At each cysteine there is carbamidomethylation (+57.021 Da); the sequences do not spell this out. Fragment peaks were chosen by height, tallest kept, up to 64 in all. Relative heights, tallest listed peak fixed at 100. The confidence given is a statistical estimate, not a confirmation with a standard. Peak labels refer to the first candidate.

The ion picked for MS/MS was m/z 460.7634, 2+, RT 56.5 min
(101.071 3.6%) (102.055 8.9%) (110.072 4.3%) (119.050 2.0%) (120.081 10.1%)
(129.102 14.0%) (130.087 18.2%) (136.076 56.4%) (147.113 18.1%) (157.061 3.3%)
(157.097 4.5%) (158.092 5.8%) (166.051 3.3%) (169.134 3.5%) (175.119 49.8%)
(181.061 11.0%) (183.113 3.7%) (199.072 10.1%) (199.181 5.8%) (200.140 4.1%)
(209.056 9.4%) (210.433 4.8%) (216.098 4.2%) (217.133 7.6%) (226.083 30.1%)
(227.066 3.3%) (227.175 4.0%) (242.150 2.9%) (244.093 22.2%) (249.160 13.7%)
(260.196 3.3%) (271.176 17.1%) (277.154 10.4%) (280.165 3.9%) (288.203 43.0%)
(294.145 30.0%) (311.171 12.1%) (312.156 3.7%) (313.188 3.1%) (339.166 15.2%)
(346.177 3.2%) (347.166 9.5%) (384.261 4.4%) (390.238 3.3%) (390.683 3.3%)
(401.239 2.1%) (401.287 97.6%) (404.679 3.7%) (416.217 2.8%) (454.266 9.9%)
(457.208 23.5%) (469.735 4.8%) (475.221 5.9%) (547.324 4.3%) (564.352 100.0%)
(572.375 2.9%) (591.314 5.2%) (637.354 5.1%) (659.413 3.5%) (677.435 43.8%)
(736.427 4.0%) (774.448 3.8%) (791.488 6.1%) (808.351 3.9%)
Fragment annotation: y1 at 175.119, y2 at 288.203, y3 at 401.287, y4 at 564.352, y5 at 677.435, b2 at 244.093, y1-NH3 at 158.092, y2-NH3 at 271.176, y3-NH3 at 384.261, y4-NH3 at 547.324, y6-NH3 at 774.448, b2-H2O at 226.083, b2-NH3 at 227.066, b3-H2O at 339.166, a1 at 102.055, a2 at 216.098, internal IL-CO at 199.181, internal IL at 227.175, internal LY-CO at 249.160, internal LY at 277.154, internal LYI at 390.238, Imm-Y at 136.076
Sequences that fit:
- ENLYILR, probability 99%
Mods: none; Error: -0.5 ppm; Explained intensity: 65%; Cleavages seen: 5 of 6; Order taken from the database: E1-N2

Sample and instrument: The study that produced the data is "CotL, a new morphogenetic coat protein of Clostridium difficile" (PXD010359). The sample derives from Clostridioides difficile 630. Experimental condition: strain: 630; material: spores; extract: total spore proteins, urea 8 M. For digestion, trypsin was used. Measured on Q Exactive HF (HCD).